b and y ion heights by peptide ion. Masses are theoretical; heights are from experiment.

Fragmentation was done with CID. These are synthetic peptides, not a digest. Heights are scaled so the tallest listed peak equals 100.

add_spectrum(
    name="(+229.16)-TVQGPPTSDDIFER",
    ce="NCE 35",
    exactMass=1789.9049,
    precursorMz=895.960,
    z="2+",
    peaks={304.162: (2.0, "y2"), 331.218: (19.0, "b1"), 430.286: (27.0, "b2"), 451.230: (5.0, "y3"), 540.254: (3.0, "y9++"), 558.345: (58.0, "b3"), 564.314: (100.0, "y4"), 588.780: (4.0, "y10++"), 615.366: (46.0, "b4"), 679.341: (79.0, "y5"), 681.320: (1.0, "y12++"), 712.419: (5.0, "b5"), 794.368: (5.0, "y6"), 881.400: (7.0, "y7"), 910.520: (7.0, "b7"), 982.448: (3.0, "y8"), 997.552: (4.0, "b8"), 1079.500: (13.0, "y9"), 1112.578: (65.0, "b9"), 1176.553: (56.0, "y10"), 1227.605: (88.0, "b10"), 1233.575: (69.0, "y11"), 1340.690: (16.0, "b11"), 1361.633: (15.0, "y12"), 1460.702: (23.0, "y13"), 1487.758: (6.0, "b12"), 1616.801: (24.0, "b13")}
)

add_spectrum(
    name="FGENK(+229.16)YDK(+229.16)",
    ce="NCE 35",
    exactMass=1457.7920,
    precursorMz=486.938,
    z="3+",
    peaks={188.642: (1.0, "y1++"), 205.097: (12.0, "b2"), 246.155: (1.0, "y2++"), 327.687: (4.0, "y3++"), 334.140: (10.0, "b3"), 376.276: (85.0, "y1"), 403.224: (84.0, "b5++"), 448.183: (19.0, "b4"), 491.303: (46.0, "y2"), 506.316: (33.0, "y4++"), 542.269: (38.0, "b7++"), 563.337: (47.0, "y5++"), 627.858: (24.0, "y6++"), 654.366: (100.0, "y3"), 656.369: (38.0, "y7++"), 805.441: (2.0, "b5")}
)

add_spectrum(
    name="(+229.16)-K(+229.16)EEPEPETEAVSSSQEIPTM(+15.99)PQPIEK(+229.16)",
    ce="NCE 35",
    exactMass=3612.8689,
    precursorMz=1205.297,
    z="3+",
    peaks={376.276: (2.0, "y1"), 505.318: (2.0, "y2"), 643.355: (15.0, "y9++"), 699.879: (4.0, "b8++"), 715.455: (14.0, "y4"), 716.471: (4.0, "b2"), 764.401: (4.0, "b9++"), 799.919: (3.0, "b10++"), 845.513: (4.0, "b3"), 849.454: (10.0, "b11++"), 892.970: (3.0, "b12++"), 936.486: (1.0, "b13++"), 940.567: (32.0, "y6"), 942.566: (1.0, "b4"), 980.002: (3.0, "b14++"), 1044.031: (4.0, "b15++"), 1071.609: (4.0, "b5"), 1087.602: (3.0, "y7"), 1108.552: (30.0, "b16++"), 1165.094: (100.0, "b17++"), 1188.650: (2.0, "y8"), 1223.615: (1.0, "y20++"), 1264.144: (3.0, "b19++"), 1272.141: (1.0, "y21++"), 1285.702: (73.0, "y9"), 1297.704: (2.0, "b7"), 1337.662: (16.0, "b20++"), 1385.189: (1.0, "y23++"), 1398.752: (6.0, "b8"), 1450.218: (12.0, "b22++"), 1527.794: (4.0, "b9"), 1555.286: (2.0, "b24++"), 1598.831: (1.0, "b10"), 1619.807: (4.0, "b25++"), 1697.900: (5.0, "b11"), 1916.984: (1.0, "y15")}
)

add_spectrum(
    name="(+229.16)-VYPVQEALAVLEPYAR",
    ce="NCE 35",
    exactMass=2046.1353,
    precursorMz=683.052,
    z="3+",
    peaks={409.219: (3.7, "y3"), 492.302: (3.7, "b2"), 506.272: (72.2, "y4"), 516.298: (1.9, "y9++"), 551.816: (5.6, "y10++"), 589.355: (3.7, "b3"), 616.338: (9.3, "y11++"), 635.315: (100.0, "y5"), 748.399: (46.3, "y6"), 847.467: (20.4, "y7"), 859.959: (3.7, "y15++"), 918.504: (14.8, "y8"), 945.524: (3.7, "b6"), 1016.561: (3.7, "b7"), 1129.646: (1.9, "b8"), 1200.683: (1.9, "b9")}
)

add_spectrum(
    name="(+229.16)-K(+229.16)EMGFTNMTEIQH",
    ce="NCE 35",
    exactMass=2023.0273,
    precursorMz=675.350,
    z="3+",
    peaks={284.135: (1.0, "y2"), 358.739: (2.0, "b2++"), 397.219: (2.0, "y3"), 424.259: (1.0, "b3++"), 452.770: (1.0, "b4++"), 526.262: (4.0, "y4"), 576.828: (4.0, "b6++"), 587.428: (2.0, "b1"), 627.310: (2.0, "y5"), 633.849: (13.0, "b7++"), 654.789: (9.0, "y11++"), 699.370: (12.0, "b8++"), 716.471: (2.0, "b2"), 749.894: (16.0, "b9++"), 758.350: (1.0, "y6"), 814.415: (100.0, "b10++"), 870.957: (50.0, "b11++"), 872.393: (12.0, "y7"), 934.986: (94.0, "b12++")}
)

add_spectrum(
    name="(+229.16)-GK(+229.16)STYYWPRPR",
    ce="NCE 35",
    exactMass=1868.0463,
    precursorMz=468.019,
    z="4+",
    peaks={136.589: (2.1, "y2++"), 175.119: (4.2, "y1"), 263.166: (7.3, "y4++"), 272.172: (5.2, "y2"), 287.192: (1.0, "b1"), 322.728: (3.1, "b2++"), 356.206: (3.1, "y5++"), 366.244: (2.1, "b3++"), 380.198: (1.0, "y8+++"), 409.209: (2.1, "y9+++"), 416.768: (16.7, "b4++"), 428.273: (5.2, "y3"), 437.738: (3.1, "y6++"), 498.300: (55.2, "b5++"), 519.269: (6.2, "y7++"), 525.326: (20.8, "y4"), 533.301: (4.2, "b9+++"), 565.652: (36.5, "b10+++"), 569.793: (6.2, "y8++"), 579.832: (100.0, "b6++"), 613.309: (7.3, "y9++"), 644.450: (2.1, "b2"), 672.871: (10.4, "b7++"), 711.405: (2.1, "y5"), 791.938: (1.0, "y10++")}
)